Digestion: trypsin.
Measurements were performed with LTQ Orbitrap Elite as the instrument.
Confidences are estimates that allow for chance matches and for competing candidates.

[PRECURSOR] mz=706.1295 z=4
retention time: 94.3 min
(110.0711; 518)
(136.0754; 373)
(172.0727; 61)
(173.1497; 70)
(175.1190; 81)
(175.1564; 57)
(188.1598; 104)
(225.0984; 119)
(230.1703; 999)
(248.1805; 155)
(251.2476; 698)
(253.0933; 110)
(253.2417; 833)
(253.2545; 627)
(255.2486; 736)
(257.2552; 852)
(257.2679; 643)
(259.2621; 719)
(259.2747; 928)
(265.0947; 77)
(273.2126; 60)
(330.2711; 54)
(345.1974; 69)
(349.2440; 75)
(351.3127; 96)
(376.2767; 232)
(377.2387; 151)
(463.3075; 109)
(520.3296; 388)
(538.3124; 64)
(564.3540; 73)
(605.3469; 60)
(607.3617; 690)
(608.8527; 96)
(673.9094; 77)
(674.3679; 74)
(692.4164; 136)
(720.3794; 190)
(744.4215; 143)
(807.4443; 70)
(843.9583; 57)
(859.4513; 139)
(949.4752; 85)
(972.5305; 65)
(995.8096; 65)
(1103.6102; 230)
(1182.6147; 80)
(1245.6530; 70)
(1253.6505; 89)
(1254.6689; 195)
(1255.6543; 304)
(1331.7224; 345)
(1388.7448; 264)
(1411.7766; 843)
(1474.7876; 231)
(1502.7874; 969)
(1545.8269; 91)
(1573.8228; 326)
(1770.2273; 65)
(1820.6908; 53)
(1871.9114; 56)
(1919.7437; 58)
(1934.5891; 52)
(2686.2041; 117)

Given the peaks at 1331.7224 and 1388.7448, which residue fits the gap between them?
Gap of 57.0224 observed, consistent with residue mass 57.0215 for glycine (G).

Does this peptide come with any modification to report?
Yes, namely a TMT 6/10/11-plex tag on the N-terminus, a TMT 6/10/11-plex tag on K2 and a TMT 6/10/11-plex tag on K20.

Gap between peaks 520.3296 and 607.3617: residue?
That is a gap of 87.0321, so it matches serine (S) (residue mass 87.0320).

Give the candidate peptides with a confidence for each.
[TMT6plex]-DK[TMT6plex]QGSELDGNALYLDHSGSK[TMT6plex], probability 99%

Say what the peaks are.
[(110.0711, "imm(H)"), (136.0754, "imm(Y)"), (230.1703, "tag ion"), (345.1974, "b1"), (376.2767, "y1"), (463.3075, "y2"), (520.3296, "y3"), (607.3617, "y4"), (608.8527, "b7^2"), (744.4215, "y5"), (843.9583, "b12^2"), (859.4513, "y6"), (972.5305, "y7"), (1103.6102, "b6"), (1331.7224, "b8"), (1388.7448, "b9"), (1474.7876, "a10"), (1502.7874, "b10"), (1545.8269, "a11"), (1573.8228, "b11")]

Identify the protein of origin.
Nucleolin (MGAL_10B047439, A0A8B6EPX2), residues 382 to 401.

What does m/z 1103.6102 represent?
m/z 1103.6102 is due to b6, that is, the first 6 residues (DKQGSE), charge 1+.

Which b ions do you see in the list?
b1, b6, b7, b8, b9, b10, b11 and b12.